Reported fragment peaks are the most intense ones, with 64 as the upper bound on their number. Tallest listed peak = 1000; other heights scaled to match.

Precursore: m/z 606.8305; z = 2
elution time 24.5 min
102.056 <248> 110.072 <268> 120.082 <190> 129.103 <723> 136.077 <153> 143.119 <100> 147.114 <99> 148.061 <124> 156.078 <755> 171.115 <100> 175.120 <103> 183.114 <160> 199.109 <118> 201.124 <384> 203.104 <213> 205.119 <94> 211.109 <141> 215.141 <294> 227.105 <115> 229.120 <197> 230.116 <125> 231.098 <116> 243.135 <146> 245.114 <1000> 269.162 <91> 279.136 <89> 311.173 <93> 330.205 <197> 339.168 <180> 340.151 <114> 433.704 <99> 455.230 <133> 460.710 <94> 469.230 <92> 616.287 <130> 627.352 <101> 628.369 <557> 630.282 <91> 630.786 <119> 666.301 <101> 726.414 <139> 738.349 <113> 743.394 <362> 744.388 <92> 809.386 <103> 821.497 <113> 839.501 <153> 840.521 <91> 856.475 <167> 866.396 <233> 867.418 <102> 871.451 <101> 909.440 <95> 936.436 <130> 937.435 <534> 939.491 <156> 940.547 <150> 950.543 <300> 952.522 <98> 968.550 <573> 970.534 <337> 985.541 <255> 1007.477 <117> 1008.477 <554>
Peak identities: 148.061 y1, 245.114 y2, 871.451 y7, 970.534 y8, 243.135 b2, 627.352 b5, 726.414 b6, 839.501 b7, 968.550 b8, 227.105 y2-H2O, 469.230 y4-H2O, 952.522 y8-H2O, 821.497 b7-H2O, 950.543 b8-H2O, 102.056 a1, 215.141 a2, 940.547 a8
First choice: EIVERVLEPE [99%]
Modifications: none
Formula: C53H89N13O19
Theoretical neutral mass: 1211.6398 Da
Share of listed intensity explained: 31%
Cleavages seen: 7 of 9
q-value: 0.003
Protein: sulfate adenylyltransferase (SAMN02745219_03055, A0A1M6L4S9)
Location: 10-19
Order taken from the database: E1-I2, E4-R5

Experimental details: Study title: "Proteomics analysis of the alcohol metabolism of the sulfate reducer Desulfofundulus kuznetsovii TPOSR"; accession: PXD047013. The sample material stems from Desulfofundulus sp. TPOSR. Sample details: strain: TPOSR (DSM 110707); genome: GCF_011393055.1; material: cells; time: mid-exponential phase. Proteolysis was carried out with trypsin. How were the spectra acquired? On Orbitrap Exploris 480, using HCD.